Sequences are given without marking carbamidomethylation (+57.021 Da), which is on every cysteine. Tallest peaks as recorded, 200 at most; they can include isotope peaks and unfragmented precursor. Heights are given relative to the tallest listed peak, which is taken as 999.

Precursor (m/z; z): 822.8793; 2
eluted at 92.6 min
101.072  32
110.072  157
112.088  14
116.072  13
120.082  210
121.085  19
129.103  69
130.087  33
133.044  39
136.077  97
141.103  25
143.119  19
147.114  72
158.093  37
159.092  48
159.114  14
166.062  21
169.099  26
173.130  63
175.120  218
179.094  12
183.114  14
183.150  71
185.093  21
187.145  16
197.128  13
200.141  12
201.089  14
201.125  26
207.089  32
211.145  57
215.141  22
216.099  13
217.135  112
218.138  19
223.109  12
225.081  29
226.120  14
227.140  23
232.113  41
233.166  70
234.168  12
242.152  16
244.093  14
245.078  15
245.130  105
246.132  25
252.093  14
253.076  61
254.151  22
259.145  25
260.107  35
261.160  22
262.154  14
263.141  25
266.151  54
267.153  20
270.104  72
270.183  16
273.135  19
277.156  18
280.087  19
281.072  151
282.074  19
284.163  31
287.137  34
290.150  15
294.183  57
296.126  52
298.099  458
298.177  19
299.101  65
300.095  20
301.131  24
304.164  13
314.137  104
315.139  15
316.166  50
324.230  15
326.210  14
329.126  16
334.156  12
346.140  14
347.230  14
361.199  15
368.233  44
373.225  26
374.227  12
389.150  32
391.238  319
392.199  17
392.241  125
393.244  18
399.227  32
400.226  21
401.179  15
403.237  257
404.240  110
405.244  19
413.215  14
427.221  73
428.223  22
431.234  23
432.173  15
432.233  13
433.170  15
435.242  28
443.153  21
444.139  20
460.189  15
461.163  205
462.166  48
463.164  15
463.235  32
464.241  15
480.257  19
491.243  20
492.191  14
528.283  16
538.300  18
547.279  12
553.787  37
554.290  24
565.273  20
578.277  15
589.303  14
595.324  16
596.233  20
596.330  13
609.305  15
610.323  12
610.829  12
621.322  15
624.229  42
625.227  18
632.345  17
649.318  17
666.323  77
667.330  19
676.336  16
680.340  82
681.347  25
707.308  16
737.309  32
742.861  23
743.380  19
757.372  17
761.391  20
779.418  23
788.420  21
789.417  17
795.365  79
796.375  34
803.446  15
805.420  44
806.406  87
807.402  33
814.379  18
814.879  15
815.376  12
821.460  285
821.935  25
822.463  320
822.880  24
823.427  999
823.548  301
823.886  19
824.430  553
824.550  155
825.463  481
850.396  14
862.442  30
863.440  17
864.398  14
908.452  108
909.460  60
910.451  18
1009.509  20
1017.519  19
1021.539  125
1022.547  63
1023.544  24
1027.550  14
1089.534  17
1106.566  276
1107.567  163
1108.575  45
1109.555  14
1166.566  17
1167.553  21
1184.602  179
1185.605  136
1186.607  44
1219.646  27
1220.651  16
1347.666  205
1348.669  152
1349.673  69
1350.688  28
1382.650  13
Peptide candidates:
* CHYYLLETFNER [near certain, 99%]
Modified residues: only the fixed ones
Precursor error: +2.3 ppm
Bond coverage: 10 of 11
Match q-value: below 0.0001
Protein match: Acyl-coenzyme A oxidase (PXP2, Q5AJD6)
Taxon: Candida albicans
Order not shown by the fragments: F9-N10
Matched peaks:
  175.120 y1+
  304.164 y2+
  565.273 y4+
  666.323 y5+
  795.365 y6+
  908.452 y7+
  1021.539 y8+
  1184.602 y9+
  1347.666 y10+
  742.861 y11++
  298.099 b2+
  461.163 b3+
  624.229 b4+
  737.309 b5+
  850.396 b6+
  158.093 y1-NH3+
  287.137 y2-NH3+
  401.179 y3-NH3+
  280.087 b2-H2O+
  443.153 b3-H2O+
  133.044 a1+
  270.104 a2+
  433.170 a3+
  596.233 a4+
  822.880 precursor++
  110.072 imm. H
  112.088 imm. R-NH3
  120.082 imm. F
  136.077 imm. Y
  121.085 imm. F isotope
  299.101 b2+ isotope
  462.166 b3+ isotope
  625.227 b4+ isotope
  667.330 y5+ isotope
  796.375 y6+ isotope
  909.460 y7+ isotope
  1022.547 y8+ isotope
  1023.544 y8+ 2nd isotope
  1185.605 y9+ isotope
  1186.607 y9+ 2nd isotope
  1348.669 y10+ isotope
  1349.673 y10+ 2nd isotope
  1350.688 y10+ 3rd isotope

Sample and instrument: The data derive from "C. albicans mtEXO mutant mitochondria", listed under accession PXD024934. The material is from Candida albicans. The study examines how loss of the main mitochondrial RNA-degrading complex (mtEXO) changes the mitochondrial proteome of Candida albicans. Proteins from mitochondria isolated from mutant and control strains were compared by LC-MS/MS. The sample: material: isolated mitochondria; extract: FASP trypsin digest. Enzyme: trypsin. Fragmentation by HCD; spectra measured on LTQ Orbitrap Elite.